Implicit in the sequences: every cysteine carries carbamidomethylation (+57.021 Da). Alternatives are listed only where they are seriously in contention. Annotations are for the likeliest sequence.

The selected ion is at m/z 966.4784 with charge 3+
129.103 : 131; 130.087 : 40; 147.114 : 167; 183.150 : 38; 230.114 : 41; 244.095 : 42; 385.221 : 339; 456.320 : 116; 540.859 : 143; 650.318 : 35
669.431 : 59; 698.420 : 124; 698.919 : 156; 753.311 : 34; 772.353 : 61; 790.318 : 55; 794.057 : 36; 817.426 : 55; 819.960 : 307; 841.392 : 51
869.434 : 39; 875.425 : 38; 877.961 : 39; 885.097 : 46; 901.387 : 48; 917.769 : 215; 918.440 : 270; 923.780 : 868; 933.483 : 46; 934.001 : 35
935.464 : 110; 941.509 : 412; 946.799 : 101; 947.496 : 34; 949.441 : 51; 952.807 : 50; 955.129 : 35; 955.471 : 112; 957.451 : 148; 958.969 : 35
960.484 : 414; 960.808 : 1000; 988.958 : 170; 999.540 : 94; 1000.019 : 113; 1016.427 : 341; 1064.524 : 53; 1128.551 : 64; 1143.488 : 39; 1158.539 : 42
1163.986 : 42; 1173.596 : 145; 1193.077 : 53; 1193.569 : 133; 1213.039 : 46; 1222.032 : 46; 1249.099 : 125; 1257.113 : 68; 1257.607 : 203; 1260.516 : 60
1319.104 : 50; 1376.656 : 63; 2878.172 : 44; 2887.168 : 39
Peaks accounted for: 147.11 y1 +K | 456.32 y4 +PLV | 669.43 y7 +GGV | 540.86 y10 2+ +RVR | 698.42 y12 2+ +WE | 819.96 y15 2+ +GGE | 941.51 y17 2+ +NE | 1257.11 y22 2+ | 385.22 b3 +RLD | 772.35 b6 +EEE | 901.39 b7 +E | 1016.43 b8 +D | 129.10 y1-H2O | 130.09 y1-NH3 | 1213.04 b21-NH3 2+ | 960.48 prec-H2O 3+ | 960.81 prec-NH3 3+ | 244.10 internal NE | 698.92 y12 2+ isotope
Call: RLDEEEEDNEGGEWERVRGGVPLVK, probability 0.90
Modified residues: none; Formula: C122H193N37O45; Mass error: +6.3 ppm; Explained intensity: 49%; Cleavages seen: 10 of 24; Protein match: Eukaryotic translation initiation factor 3 subunit C (EIF3C, Q99613); Position in protein: 288-312; Protein's organism: Homo sapiens; Observed mass: 2896.413 Da

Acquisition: The sample was sourced from Homo sapiens. Sample conditions: method: Q Exactive, LC-MS/MS. The enzyme used for digestion was trypsin. Spectra were acquired by HCD fragmentation.